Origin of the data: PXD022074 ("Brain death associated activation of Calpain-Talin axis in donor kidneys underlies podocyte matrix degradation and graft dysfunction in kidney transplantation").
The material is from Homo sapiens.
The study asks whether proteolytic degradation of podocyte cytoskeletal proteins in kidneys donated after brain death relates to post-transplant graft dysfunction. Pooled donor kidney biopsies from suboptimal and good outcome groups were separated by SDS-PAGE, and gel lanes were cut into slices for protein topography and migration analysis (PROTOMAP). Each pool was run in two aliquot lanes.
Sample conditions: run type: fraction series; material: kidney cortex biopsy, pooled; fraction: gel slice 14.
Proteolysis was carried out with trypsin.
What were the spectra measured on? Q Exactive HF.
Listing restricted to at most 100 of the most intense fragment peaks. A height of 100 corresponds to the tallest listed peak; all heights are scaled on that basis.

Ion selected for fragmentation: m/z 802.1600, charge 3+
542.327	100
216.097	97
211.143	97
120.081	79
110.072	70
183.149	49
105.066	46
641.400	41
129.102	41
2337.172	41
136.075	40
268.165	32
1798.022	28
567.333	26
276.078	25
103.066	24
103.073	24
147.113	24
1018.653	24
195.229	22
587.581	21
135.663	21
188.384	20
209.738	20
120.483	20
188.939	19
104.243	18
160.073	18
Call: not identified
Precursor neutral mass: 2403.458 Da